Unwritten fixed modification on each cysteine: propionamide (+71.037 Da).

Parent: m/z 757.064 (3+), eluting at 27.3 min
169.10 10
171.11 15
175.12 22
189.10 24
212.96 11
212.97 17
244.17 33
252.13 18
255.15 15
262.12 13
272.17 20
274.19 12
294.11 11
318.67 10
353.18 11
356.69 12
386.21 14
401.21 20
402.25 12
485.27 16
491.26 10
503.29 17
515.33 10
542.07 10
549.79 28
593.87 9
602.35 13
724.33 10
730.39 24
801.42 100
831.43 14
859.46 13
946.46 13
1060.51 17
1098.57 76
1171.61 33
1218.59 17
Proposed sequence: RTAATGTAAPTATPAAQESGTIPK
Chance of being right: 90%
Next best: none close
Calculated monoisotopic mass: 2268.1710 Da | Matched intensity: 53% | Cleavages seen: 7 of 23 | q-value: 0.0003 | Taxon: Bos taurus | Precursor neutral mass: 2268.170 Da
Labelled peaks: 169.10 [int AP], 244.17 [y2], 356.69 [b8-H2O++], 401.21 [b9++], 491.26 [b11-H2O++], 515.33 [y5], 549.79 [y11++], 602.35 [y6], 730.39 [b8], 801.42 [b9], 859.46 [y8], 1098.57 [y11], 1171.61 [b13]

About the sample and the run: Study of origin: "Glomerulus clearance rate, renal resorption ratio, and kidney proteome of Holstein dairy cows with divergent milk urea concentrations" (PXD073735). Material from Bos taurus was analysed. Peptides were generated by digestion with trypsin. The mass spectrometer was Q Exactive HF.